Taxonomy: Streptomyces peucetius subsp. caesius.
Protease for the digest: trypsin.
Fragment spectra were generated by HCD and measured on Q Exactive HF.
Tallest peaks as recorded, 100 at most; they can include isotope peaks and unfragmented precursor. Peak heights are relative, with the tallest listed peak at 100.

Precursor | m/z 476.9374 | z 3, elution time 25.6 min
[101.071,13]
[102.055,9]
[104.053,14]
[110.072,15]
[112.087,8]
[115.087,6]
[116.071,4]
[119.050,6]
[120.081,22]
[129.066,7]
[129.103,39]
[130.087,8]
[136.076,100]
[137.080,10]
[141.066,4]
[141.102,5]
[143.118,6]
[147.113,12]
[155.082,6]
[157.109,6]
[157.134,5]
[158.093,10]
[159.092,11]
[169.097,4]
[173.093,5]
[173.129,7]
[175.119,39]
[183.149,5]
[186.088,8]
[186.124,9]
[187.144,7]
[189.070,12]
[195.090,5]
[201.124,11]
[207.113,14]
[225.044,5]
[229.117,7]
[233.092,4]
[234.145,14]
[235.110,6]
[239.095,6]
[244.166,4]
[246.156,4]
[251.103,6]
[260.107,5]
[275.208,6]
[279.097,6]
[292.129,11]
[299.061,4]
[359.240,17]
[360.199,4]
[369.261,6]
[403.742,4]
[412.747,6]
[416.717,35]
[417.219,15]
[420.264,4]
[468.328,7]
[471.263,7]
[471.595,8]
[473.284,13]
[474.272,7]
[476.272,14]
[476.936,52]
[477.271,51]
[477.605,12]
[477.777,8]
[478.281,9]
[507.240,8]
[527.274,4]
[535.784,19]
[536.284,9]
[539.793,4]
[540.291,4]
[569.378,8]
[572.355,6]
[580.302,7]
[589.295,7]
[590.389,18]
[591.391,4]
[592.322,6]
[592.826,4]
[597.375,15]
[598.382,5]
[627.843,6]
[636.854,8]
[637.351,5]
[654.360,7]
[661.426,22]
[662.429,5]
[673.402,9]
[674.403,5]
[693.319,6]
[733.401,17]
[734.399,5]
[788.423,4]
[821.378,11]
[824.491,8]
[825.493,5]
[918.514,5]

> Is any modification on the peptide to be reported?
None to report.

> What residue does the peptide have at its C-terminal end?
Arginine, R.

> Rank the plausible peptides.
RLVVESRDDLAR
ID confidence: near certain, 99%
Other possibilities: none

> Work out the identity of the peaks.
476.936	p^3+
477.271	p^3+ isotope
175.119	y1
416.717	y7^2+
535.784	b9^2+
359.240	y3
597.375	b5
417.219	y7^2+ isotope
477.605	p^3+ 2nd isotope
158.093	y1-17
536.284	b9^2+ isotope
102.055	immonium E
112.087	immonium R-17
471.595	p-17^3+ isotope
569.378	a5
636.854	y11^2+
471.263	p-17^3+
589.295	y5
474.272	y4
468.328	b4
580.302	y10^2+
627.843	b11^2+
592.322	b10^2+
369.261	b3
157.109	y1-18
598.382	b5 isotope
637.351	y11^2+ isotope
527.274	b9-17^2+
592.826	b10^2+ isotope
246.156	y2
Looks chimeric with: MGAWSADSK [z=2] - y1 147.113, b2 189.070, y2 234.145, b3 260.107, y5 507.240, y6 693.319, y8 821.378